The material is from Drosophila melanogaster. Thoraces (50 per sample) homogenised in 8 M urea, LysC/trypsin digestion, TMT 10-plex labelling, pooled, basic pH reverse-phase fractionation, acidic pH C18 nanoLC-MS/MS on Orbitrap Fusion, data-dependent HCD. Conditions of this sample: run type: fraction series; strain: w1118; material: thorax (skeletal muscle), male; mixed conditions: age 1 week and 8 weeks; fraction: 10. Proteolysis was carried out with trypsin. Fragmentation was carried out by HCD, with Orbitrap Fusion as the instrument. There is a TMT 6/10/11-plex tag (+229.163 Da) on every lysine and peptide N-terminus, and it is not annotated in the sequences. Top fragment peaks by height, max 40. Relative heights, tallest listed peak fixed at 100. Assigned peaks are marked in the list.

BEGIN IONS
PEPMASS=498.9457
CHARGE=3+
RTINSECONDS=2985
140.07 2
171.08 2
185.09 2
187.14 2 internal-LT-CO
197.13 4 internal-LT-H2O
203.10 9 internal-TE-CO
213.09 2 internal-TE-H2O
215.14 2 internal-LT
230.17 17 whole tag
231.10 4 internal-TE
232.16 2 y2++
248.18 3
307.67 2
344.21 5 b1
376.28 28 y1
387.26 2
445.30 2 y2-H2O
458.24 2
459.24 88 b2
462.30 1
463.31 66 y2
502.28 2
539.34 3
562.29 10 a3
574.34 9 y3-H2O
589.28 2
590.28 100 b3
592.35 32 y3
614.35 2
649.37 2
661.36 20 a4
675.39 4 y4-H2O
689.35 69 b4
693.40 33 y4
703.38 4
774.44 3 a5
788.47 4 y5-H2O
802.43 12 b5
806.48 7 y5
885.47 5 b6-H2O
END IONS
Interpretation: NDMVLTESK
Reliability: 0.99
Other candidates: none found
PTMs: only the fixed ones
Chemical formula: C58[13C]8H113N13[15N]2O21S
Calculated mass: 1493.8165 Da
Mass error: -0.8 ppm
Explained intensity: 95%
Backbone bonds with an ion: 8 of 8
From protein: Protein Obscurin (Obsc, A8DYP0)
Species: Drosophila melanogaster
Observed mass: 1493.815 Da
Order taken from the database: none